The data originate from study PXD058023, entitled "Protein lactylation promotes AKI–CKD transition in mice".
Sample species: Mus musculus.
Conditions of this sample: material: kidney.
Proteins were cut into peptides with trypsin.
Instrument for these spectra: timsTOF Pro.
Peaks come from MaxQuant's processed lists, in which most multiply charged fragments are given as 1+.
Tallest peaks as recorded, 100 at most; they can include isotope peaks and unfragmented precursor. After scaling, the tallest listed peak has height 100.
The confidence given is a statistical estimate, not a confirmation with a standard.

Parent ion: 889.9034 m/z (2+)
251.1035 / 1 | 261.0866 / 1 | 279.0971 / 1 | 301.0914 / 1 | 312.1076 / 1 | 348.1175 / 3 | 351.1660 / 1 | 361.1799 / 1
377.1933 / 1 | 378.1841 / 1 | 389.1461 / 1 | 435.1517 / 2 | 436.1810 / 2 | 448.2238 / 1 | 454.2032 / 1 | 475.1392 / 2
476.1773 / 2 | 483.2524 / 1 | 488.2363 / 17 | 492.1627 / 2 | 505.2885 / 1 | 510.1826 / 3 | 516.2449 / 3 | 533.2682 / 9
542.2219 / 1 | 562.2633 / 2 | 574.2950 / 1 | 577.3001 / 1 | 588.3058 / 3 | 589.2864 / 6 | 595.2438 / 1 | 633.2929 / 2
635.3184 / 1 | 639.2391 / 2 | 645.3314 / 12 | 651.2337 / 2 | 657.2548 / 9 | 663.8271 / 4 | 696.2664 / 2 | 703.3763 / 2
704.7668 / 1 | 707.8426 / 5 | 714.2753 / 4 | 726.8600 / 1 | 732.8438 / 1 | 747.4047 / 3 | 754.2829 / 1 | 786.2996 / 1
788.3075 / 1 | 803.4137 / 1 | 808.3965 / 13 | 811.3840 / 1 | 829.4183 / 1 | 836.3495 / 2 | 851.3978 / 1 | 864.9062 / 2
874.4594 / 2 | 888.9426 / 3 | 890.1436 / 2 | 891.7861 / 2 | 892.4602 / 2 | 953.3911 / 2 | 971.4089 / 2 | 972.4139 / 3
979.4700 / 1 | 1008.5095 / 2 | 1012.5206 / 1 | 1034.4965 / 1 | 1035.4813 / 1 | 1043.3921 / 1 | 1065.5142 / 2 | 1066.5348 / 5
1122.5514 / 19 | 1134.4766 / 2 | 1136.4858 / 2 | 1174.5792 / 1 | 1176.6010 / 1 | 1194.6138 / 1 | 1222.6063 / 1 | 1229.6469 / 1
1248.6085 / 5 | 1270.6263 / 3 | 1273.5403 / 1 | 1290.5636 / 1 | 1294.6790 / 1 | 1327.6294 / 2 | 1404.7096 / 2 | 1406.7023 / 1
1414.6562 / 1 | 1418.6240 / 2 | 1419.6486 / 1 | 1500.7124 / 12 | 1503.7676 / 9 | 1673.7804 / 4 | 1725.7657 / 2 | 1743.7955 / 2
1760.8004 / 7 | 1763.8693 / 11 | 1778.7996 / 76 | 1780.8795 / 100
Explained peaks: 361.1799 [y3], 588.3058 [y5], 645.3314 [y6], 808.3965 [y7], 1008.5095 [y8], 533.2682 [y9 2+], 1122.5514 [y10], 635.3184 [y11 2+], 663.8271 [y12 2+], 1500.7124 [y14], 279.0971 [b2], 510.1826 [b5], 657.2548 [b6], 714.2753 [b7], 971.4089 [b9], 1134.4766 [b10], 1290.5636 [b12], 1418.6240 [b13], 261.0866 [b2-H2O], 348.1175 [b3-H2O], 435.1517 [b4-H2O], 639.2391 [b6-H2O], 696.2664 [b7-H2O], 953.3911 [b9-H2O], 1273.5403 [b12-NH3], 251.1035 [a2], 1778.7996 [precursor]
Peptide call: DYSSGFGGK(+72.02)YGVQADR
Match confidence: high
PTMs: lactylation on K9 | Mass error: +0.8 ppm | Matched intensity: 42% | Cleavages seen: 11 of 15 | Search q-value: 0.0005 | Organism: Mus musculus | Precursor neutral mass: 1777.792 Da